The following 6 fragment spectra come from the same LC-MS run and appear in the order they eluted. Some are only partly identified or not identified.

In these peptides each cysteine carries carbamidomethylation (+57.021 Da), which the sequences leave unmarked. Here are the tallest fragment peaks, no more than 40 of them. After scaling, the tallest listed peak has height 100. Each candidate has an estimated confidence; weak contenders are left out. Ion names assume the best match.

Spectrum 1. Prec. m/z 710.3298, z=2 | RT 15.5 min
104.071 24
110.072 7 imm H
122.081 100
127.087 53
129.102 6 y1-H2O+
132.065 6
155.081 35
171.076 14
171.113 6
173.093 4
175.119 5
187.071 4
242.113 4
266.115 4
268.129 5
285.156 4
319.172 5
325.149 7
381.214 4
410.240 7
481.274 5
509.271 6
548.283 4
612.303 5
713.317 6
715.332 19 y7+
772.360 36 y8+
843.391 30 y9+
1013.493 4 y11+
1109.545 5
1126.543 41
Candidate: SSMTLGAGGSSP(+15.99)SHK
How sure: unlikely
Could also be: n/a
Precursor neutral mass: 1418.645 Da

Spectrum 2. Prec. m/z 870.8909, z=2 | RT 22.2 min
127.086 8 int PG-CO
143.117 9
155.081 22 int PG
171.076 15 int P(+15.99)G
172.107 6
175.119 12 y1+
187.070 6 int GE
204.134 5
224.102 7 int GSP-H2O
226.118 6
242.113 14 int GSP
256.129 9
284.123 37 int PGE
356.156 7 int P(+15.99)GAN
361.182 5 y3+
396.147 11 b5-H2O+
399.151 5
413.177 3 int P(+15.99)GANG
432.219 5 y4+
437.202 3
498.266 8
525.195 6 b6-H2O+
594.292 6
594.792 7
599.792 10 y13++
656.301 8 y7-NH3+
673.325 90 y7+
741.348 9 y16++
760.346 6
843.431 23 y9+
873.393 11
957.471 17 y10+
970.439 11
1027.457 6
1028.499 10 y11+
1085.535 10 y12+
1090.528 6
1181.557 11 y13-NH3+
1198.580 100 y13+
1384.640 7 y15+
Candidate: DGSPGEP(+15.99)GANGLP(+15.99)GAAGER
How sure: likely
Could also be: n/a
Precursor neutral mass: 1739.767 Da

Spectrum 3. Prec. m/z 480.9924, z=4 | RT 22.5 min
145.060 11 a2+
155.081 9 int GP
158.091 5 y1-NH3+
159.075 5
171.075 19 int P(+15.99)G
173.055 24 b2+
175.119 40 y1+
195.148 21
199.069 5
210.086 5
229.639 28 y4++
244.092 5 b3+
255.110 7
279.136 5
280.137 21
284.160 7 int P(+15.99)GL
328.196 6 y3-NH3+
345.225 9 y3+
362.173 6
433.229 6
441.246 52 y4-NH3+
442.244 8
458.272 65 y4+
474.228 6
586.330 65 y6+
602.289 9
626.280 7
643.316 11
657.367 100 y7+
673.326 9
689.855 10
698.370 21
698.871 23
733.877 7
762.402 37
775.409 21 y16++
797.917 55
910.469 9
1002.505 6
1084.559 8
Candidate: GDAGAP(+15.99)GERGPP(+15.99)GLAGAP(+15.99)GLR
How sure: unlikely
Could also be: GDAGAPGERGP(+15.99)P(+15.99)GLAGAP(+15.99)GLR (unlikely)
Localization is not certain.
Precursor neutral mass: 1919.940 Da

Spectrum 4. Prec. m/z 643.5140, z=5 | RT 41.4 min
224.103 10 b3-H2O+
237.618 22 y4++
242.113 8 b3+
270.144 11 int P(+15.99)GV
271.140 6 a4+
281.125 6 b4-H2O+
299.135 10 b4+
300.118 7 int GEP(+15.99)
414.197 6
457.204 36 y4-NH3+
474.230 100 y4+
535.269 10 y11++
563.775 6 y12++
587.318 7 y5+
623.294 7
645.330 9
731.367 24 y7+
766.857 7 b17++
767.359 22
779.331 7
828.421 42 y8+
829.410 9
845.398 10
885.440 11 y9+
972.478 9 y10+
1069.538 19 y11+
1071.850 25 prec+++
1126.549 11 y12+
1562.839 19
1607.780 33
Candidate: GPSGPP(+15.99)GPDGNKGEP(+15.99)GVVGAVGTAGPSGPSGLP(+15.99)GER
How sure: unlikely
Could also be: n/a
Precursor neutral mass: 3212.534 Da

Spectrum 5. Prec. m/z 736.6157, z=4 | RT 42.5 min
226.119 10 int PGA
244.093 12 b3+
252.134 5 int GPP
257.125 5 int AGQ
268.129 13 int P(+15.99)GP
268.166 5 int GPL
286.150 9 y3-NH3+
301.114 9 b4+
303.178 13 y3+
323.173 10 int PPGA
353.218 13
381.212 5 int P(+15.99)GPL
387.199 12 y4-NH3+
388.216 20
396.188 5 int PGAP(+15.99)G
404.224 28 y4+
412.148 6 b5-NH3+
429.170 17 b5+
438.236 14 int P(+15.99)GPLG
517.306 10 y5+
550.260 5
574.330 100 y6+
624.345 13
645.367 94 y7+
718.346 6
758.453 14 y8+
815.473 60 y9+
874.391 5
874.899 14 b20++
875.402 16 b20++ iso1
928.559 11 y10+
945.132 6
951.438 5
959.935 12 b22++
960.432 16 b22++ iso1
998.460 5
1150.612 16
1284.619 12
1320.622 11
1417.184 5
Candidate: GDAGQP(+15.99)GEKGSP(+15.99)GAQGPPGAP(+15.99)GPLGIAGITGAR
How sure: unlikely
Could also be: GDAGQP(+15.99)GEKGSPGAQGPP(+15.99)GAP(+15.99)GPLGIAGITGAR (unlikely); GDAGQPGEKGSP(+15.99)GAQGPP(+15.99)GAP(+15.99)GPLGIAGITGAR (unlikely)
Localization is not certain.
Precursor neutral mass: 2942.434 Da

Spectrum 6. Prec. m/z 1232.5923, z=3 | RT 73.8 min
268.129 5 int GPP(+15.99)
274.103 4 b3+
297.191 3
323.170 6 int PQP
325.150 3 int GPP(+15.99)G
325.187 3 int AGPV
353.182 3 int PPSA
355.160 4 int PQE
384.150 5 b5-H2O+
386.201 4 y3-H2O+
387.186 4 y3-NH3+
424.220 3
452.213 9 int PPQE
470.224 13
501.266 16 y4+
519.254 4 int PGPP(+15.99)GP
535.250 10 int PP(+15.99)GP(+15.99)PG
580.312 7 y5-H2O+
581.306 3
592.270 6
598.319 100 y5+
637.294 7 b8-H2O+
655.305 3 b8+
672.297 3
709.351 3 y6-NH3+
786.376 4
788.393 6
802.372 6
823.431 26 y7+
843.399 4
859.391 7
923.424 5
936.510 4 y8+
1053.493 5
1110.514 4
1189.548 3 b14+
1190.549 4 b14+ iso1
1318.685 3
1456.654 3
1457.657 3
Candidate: TGDAGPVGPP(+15.99)GP(+15.99)PGPP(+15.99)GPPGPPSAGFDFSFLPQPPQEK
How sure: unlikely
Could also be: TGDAGPVGPPGP(+15.99)P(+15.99)GPP(+15.99)GPPGPPSAGFDFSFLPQPPQEK (unlikely); TGDAGPVGP(+15.99)P(+15.99)GPPGPP(+15.99)GPPGPPSAGFDFSFLPQPPQEK (unlikely); TGDAGPVGP(+15.99)PGPP(+15.99)GPP(+15.99)GPPGPPSAGFDFSFLPQPPQEK (unlikely)
Localization is not certain.
Precursor neutral mass: 3694.755 Da

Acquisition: The sample is from Homo sapiens. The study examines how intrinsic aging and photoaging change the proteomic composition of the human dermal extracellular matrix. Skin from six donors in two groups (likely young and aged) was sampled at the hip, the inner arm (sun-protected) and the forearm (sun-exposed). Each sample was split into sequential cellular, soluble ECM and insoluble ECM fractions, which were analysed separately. Cleaved with trypsin. Tandem mass spectra were obtained on LTQ Orbitrap Velos.